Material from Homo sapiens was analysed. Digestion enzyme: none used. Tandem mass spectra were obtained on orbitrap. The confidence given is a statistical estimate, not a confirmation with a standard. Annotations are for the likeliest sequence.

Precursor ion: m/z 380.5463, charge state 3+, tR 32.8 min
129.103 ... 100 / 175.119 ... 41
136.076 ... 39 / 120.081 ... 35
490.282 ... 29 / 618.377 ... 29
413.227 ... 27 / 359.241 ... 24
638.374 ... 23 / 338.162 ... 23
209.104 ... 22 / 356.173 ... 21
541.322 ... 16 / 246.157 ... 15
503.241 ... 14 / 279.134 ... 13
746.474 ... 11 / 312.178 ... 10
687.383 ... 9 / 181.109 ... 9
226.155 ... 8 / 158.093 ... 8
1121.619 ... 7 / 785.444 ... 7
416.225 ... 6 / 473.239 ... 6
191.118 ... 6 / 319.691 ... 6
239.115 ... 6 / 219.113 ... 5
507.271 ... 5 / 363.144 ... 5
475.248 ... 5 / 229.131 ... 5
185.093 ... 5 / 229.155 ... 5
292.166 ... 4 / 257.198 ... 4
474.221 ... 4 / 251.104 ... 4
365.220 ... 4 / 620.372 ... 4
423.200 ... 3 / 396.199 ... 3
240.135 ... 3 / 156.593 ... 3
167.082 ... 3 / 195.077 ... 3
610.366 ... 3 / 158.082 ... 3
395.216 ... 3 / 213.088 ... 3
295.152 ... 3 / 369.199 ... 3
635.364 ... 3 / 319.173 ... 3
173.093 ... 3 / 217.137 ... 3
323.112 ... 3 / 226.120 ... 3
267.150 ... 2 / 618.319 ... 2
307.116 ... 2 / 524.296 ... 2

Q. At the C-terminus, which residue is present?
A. R, that is, arginine.

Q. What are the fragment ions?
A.
175.119,y1 +R
246.157,y2 +A
359.241,y3 +L
490.282,y4 +M
618.377,y5 +K
746.474,y6 +K
158.093,y1-NH3
229.131,y2-NH3
213.088,b2-H2O
136.076,Y immonium

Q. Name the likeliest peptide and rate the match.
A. ETYKKMLAR (confidence 99%)
Likely co-fragmented peptide: HAFFPKTHR, 3+, precursor 380.87. Ions: b2 209.104, y2 312.178, b3 356.173, y3 413.227, b4 503.241, y4 541.322, y5 638.374, y6 785.444